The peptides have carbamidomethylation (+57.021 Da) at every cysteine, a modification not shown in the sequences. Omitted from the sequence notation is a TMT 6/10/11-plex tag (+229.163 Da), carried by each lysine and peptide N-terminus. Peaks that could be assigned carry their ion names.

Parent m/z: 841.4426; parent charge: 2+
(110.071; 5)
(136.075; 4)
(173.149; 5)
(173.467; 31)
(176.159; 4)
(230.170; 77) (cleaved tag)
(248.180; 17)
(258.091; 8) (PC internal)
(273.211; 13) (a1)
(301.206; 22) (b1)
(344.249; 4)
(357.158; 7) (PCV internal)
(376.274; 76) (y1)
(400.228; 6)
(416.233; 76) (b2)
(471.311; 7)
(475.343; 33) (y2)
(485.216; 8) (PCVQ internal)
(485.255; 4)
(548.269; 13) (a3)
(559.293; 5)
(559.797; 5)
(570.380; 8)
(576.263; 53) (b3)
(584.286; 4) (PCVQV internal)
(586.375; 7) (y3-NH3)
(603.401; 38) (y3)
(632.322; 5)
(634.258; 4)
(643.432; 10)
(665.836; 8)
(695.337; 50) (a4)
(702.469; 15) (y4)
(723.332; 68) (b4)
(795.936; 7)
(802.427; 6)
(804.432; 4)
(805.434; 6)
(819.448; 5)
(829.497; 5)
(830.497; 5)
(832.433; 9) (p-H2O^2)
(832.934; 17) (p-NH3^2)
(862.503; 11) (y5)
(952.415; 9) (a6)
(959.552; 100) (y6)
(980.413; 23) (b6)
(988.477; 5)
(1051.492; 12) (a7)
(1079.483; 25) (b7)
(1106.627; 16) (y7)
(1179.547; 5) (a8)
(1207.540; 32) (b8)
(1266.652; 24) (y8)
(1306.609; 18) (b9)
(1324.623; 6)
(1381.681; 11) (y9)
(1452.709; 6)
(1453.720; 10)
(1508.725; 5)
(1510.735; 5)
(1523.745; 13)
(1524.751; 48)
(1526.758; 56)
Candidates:
  ADCFPCVQVK, very high
Chemical formula: C68[13C]8H122N16[15N]2O20S2 | Calculated mass: 1680.8733 Da | Error: -1.6 ppm | Cleavages seen: 9 of 9 | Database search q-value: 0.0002 | Protein: Hedgehog receptor-like protein (CTHT_0043300, G0SAS3) | Residues: 786-795 | Residues whose order the peaks leave open: none

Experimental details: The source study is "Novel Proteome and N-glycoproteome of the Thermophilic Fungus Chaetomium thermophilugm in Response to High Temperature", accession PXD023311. The sample was sourced from Thermochaetoides thermophila. Conditions of this sample: strain: CGMCC 3.17990; material: mycelium; medium: CCM medium; time: 3 days growth; temperature: 30, 50 and 55 °C mixed in one TMT set; fraction: 10. Proteins were subjected to digestion with trypsin. The fragmentation method was HCD, and the measurements were made on Q Exactive Plus.